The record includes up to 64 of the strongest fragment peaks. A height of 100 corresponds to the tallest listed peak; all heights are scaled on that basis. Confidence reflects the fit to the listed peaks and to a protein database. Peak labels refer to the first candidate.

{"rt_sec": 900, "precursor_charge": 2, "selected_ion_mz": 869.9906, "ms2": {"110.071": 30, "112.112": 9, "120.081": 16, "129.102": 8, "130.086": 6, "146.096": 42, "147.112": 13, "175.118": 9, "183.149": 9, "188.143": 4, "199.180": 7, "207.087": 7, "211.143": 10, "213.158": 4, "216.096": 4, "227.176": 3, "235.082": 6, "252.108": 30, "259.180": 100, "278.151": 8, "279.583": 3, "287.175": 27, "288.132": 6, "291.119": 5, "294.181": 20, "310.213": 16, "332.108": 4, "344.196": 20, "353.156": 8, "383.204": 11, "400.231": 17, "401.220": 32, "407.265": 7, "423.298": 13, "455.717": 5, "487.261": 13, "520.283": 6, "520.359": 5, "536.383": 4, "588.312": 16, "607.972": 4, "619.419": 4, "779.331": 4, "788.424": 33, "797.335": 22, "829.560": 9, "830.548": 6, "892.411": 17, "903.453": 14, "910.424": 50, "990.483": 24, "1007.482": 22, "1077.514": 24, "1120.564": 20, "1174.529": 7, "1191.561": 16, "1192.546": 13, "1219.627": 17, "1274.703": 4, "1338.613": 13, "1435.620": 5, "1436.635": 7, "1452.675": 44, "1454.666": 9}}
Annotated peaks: 147.112 (y1 +K) | 294.181 (y2 +F) | 407.265 (y3 +I) | 520.359 (y4 +I) | 619.419 (y5 +V) | 829.560 (y7 +PI) | 252.108 (b2 +HN) | 353.156 (b3 +T) | 797.335 (b7) | 910.424 (b8 +I) | 455.717 (b8(2+)) | 1007.482 (b9 +P) | 1120.564 (b10 +I) | 1219.627 (b11 +V) | 129.102 (y1-H2O) | 130.086 (y1-NH3) | 235.082 (b2-NH3) | 779.331 (b7-H2O) | 892.411 (b8-H2O) | 788.424 (b14-NH3(2+)) | 310.213 (int(PIV)) | 332.108 (int(SED)) | 423.298 (int(IPIV)) | 536.383 (int(PIVII)) | 110.071 (immonium H) | 120.081 (immonium F)
Peptide call: HNTLSEDIPIVIIFK 99%
Precursor mass error: +0.1 ppm | Bond coverage: 10 of 14 | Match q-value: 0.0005 | Observed mass: 1737.967 Da | Stretches of unproven order: H1-N2, L4-D7

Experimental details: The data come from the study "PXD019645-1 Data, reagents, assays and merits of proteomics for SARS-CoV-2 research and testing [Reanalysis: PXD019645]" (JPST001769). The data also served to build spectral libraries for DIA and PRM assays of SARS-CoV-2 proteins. The digest was prepared with trypsin. Acquisition was done on Orbitrap Fusion Lumos.